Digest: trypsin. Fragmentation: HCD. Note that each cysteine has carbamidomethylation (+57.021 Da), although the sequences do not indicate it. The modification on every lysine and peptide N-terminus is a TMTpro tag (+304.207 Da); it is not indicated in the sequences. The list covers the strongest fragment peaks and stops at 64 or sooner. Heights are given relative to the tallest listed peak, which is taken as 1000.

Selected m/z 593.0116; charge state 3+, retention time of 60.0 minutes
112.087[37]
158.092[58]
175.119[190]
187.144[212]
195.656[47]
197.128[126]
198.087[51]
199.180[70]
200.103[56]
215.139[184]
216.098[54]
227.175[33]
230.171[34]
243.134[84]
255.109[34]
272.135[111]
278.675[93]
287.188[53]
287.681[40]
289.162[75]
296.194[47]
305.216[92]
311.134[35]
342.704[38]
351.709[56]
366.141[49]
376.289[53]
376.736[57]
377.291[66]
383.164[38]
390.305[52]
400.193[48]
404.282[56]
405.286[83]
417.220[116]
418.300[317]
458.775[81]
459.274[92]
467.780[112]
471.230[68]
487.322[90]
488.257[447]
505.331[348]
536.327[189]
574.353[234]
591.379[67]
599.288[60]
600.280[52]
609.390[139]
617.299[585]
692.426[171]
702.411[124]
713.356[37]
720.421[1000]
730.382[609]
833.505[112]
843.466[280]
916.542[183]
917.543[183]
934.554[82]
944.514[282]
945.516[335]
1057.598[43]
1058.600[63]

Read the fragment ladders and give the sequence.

Precursor m/z = 593.0116, charge = 3+, neutral mass = 1776.013 Da.

y series, read from the C-terminus, beginning at water plus a proton (19.018):
y1 175.119: +156.101 = R
y2 289.162: +114.043 = N
y3 417.220: +128.058 = Q
y4 488.257: +71.037 = A
y5 617.299: +129.042 = E
y6 730.382: +113.083 = L/I
y7 843.466: +113.084 = L/I
y8 944.514: +101.048 = T
y9 1057.598: +113.084 = L/I
Between the last y ion and the whole peptide (MH+): 719.42 = residues left unassigned

The b ions, taken from the N-terminus, build up from a proton (1.007):
b1 418.300: +417.293 = L/I with the terminal +304.21
b2 505.331: +87.031 = S
b4 720.421: +215.090 = tentatively N + T, or Q + S, order unknown
b5 833.505: +113.084 = L/I
b6 934.554: +101.049 = T

So far the sequence reads LS{215.090}LTLLEAQNR, with masses in place of the unread parts. Leu and Ile weigh the same, so both are written L.

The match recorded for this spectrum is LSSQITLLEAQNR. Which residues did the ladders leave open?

SQ weighs 215.091, for the gap of 215.090.
The peptide's calculated mass is 1776.007 Da.

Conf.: high, 99%
Annotated peaks: b4 720.421; y6 730.382; y5 617.299; y4 488.257; b2 505.331; y8 M+1 945.516; b1 418.300; y8 944.514; y7 843.466; b3-H2O 574.353; IT-CO internal 187.144; y1 175.119; IT internal 215.139; b6-H2O M+1 917.543; b6-H2O 916.542; a4 692.426; IT-H2O internal 197.128; b4-H2O 702.411; y3 417.220; b5 833.505; y2-NH3 272.135; tag ion 305.216; b2-H2O 487.322; LE internal 243.134; b6 934.554; y2 289.162; LL-CO internal 199.180; y4-NH3 471.230; y5-H2O 599.288; y1-NH3 158.092; AQ internal 200.103; SQ internal 216.098; a1 390.305; SQ-H2O internal 198.087; y3-NH3 400.193; y9 1057.598; imm R-NH3 112.087; y6-NH3 713.356; LL internal 227.175